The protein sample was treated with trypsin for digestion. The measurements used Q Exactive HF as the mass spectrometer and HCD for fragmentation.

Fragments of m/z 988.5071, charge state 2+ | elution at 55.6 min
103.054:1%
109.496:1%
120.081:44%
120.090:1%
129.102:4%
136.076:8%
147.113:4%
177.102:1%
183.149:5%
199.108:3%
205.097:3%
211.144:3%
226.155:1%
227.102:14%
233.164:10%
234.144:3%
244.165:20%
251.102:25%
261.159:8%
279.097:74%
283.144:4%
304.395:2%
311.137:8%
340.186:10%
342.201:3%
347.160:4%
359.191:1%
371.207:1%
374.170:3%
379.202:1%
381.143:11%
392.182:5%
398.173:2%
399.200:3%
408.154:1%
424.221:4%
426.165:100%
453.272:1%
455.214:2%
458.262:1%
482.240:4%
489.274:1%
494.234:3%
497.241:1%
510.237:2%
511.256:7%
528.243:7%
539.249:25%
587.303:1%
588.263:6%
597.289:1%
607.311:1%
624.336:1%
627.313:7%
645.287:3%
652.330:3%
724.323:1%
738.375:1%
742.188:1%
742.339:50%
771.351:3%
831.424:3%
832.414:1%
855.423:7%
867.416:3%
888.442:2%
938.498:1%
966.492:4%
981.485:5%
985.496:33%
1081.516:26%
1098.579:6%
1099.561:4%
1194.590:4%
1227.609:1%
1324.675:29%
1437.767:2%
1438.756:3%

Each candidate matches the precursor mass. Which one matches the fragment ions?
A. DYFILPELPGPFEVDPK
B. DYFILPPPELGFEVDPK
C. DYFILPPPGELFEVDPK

A
Tally of matched b and y ions: 16 for A, 12 for B and 12 for C.

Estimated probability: 99%
Fragment matches: imm F 120.081; y1-H2O+ 129.102; imm Y 136.076; y1+ 147.113; internal LP-CO 183.149; internal PE-CO 199.108; internal LP 211.144; y2-H2O+ 226.155; internal PE 227.102; internal FI-CO 233.164; y2+ 244.165; a2+ 251.102; internal FI 261.159; b2+ 279.097; internal YF-CO 283.144; internal YF 311.137; internal LPE 340.186; y3+ 359.191; internal PFE 374.170; a3+ 398.173; internal PGPF 399.200; b3-H2O+ 408.154; internal YFI 424.221; b3+ 426.165; internal ILPE 453.272; y4+ 458.262; a4+ 511.256; internal PGPFE 528.243; b4+ 539.249; y5+ 587.303; internal PFEVD 588.263; a5+ 624.336; internal PGPFEV 627.313; b5+ 652.330; y7+ 831.424; y8+ 888.442; y9+ 985.496; y10+ 1098.579; y11+ 1227.609; y12+ 1324.675; y13+ 1437.767